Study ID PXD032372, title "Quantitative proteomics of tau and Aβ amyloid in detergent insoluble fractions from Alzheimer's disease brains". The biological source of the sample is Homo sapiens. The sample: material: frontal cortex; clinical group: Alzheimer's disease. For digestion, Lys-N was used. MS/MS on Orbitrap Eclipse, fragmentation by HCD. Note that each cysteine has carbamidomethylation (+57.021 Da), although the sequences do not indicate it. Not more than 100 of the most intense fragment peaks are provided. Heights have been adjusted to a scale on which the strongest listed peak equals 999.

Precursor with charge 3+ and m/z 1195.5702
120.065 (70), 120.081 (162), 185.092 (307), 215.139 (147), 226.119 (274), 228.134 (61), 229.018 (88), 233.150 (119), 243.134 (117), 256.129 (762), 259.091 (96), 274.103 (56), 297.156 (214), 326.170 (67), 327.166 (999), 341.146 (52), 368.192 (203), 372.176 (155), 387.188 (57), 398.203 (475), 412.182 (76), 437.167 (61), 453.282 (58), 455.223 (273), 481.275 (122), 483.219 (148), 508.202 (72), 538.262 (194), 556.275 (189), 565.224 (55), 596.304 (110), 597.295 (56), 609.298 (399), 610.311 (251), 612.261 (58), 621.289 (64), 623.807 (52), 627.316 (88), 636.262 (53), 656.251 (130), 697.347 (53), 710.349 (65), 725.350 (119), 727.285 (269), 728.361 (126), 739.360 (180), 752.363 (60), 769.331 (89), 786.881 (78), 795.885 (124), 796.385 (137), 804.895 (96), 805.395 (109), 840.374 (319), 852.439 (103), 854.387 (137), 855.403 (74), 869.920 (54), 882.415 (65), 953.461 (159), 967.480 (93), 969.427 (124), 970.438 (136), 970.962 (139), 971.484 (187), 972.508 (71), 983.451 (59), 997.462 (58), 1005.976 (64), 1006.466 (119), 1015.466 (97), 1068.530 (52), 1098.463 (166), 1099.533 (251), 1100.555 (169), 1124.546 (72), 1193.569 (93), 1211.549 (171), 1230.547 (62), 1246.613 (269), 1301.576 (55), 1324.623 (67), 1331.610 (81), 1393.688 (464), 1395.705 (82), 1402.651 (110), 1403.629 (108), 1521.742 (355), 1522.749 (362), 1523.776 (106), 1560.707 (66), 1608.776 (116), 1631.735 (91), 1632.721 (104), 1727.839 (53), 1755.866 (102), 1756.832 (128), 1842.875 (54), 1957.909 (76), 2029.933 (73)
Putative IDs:
1) (+42.01)-AAAAAGTATSQRFFQSFSDALIDEDPQAALEELT: firm, 99%
Modified residues: acetylation on the N-terminus; Molecular formula: C156H238N40O57; Monoisotopic mass: 3583.6955 Da; Mass error: -1.9 ppm; Matched intensity: 63%; Cleavages seen: 18 of 33; From protein: Protein SGT1 homolog (SUGT1, Q9Y2Z0); Residues: 2-35; Organism: Homo sapiens; Measured neutral mass: 3583.689 Da
Assigned peaks: {"120.065": "y(1)", "120.081": "F immonium", "185.092": "b(2)", "215.139": "y(2)-H2O", "226.119": "internal-PQ", "228.134": "a(3)", "233.150": "y(2)", "243.134": "internal-LE", "256.129": "b(3)", "259.091": "internal-EE", "274.103": "internal-SDA", "297.156": "internal-PQA", "327.166": "b(4)", "341.146": "internal-DPQ", "368.192": "internal-PQAA", "372.176": "internal-LEE", "387.188": "internal-SDAL", "398.203": "b(5)", "412.182": "internal-DPQA", "437.167": "internal-SFSD", "455.223": "b(6)", "481.275": "internal-PQAAL", "538.262": "b(7)-H2O", "556.275": "b(7)", "609.298": "b(8)-H2O", "623.807": "b(13)²⁺", "627.316": "b(8)", "697.347": "b(14)²⁺", "710.349": "b(9)-H2O", "728.361": "b(9)", "752.363": "b(15)-H2O²⁺", "795.885": "b(16)-H2O²⁺", "796.385": "b(16)-NH3²⁺", "804.895": "b(16)²⁺", "805.395": "b(16)²⁺ isotope", "869.920": "b(17)-NH3²⁺", "970.438": "b(19)-H2O²⁺", "1005.976": "b(20)-H2O²⁺", "1006.466": "b(20)-NH3²⁺", "1068.530": "y(10)-H2O", "1099.533": "b(12)", "1246.613": "b(13)", "1393.688": "b(14)", "1521.742": "b(15)", "1522.749": "b(15) isotope", "1608.776": "b(16)", "1727.839": "y(33)-NH3²⁺", "1755.866": "b(17)", "1842.875": "b(18)", "1957.909": "b(19)"}